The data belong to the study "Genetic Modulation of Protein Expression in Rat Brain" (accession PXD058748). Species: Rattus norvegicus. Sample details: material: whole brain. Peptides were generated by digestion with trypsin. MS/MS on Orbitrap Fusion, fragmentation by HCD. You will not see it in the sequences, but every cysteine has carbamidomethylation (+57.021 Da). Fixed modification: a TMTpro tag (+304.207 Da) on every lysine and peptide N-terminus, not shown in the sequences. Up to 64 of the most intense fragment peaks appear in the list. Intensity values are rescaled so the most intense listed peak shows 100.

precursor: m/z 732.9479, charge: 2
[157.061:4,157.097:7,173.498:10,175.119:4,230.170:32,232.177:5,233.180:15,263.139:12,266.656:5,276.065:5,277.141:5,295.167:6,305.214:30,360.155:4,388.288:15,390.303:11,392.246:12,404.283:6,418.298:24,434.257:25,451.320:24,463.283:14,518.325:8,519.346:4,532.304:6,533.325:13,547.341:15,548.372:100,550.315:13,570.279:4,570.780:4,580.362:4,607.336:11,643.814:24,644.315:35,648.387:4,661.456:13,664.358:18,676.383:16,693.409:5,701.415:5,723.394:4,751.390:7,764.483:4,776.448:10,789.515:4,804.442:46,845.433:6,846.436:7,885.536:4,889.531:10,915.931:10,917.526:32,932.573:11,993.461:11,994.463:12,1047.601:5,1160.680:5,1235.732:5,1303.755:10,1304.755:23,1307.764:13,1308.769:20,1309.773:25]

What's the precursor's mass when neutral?
The neutral mass is 1463.881 Da, from (m/z − 1.00728) × 2.

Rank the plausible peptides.
LEEQLPK
Probability correct: 0.99

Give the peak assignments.
y1 = 451.32; y2 = 548.37; y3 = 661.46; y4 = 789.52; y6 = 1047.60; b1 = 418.30; b2 = 547.34; b3 = 676.38; b4 = 804.44; b5 = 917.53; a1 = 390.30; a2 = 519.35; a3 = 648.39; a4 = 776.45; a5 = 889.53; tag ion = 305.21

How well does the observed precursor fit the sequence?
By calculation the m/z is 732.9495, which means an error of -2.2 ppm.

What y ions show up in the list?
y1, y2, y3, y4 and y6.